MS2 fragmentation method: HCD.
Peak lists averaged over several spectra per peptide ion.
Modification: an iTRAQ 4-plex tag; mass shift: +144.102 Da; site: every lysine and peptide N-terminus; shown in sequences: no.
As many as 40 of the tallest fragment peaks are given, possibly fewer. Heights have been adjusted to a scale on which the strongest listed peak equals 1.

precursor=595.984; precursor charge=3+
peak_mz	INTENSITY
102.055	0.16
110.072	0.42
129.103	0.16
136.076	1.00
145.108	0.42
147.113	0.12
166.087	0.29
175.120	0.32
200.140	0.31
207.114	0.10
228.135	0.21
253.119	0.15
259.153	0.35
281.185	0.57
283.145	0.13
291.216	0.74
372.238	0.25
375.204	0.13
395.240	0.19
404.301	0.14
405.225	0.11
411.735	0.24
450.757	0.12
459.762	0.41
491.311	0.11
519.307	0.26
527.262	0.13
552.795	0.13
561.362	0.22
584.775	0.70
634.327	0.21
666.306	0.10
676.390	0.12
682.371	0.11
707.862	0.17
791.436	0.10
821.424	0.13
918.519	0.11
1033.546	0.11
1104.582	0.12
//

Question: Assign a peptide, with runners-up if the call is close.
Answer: NLFYADELDNKR
ID confidence: secure, 99%
Other contenders: none in contention

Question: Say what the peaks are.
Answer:
* 102.06 = imm(E)
* 136.08 = imm(Y)
* 145.11 = intact tag
* 175.12 = y1
* 259.15 = b1
* 281.19 = y3++
* 372.24 = b2
* 395.24 = y5++
* 450.76 = y6-H2O++
* 459.76 = y6++
* 491.31 = a3
* 519.31 = b3
* 552.80 = y8++
* 561.36 = y3
* 634.33 = y9++
* 676.39 = y4
* 682.37 = b4
* 707.86 = y10++
* 918.52 = y6
* 1033.55 = y7
* 1104.58 = y8

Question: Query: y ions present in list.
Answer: y1, y3, y4, y5, y6, y7, y8, y9 and y10.

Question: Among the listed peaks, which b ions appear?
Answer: b1, b2, b3 and b4.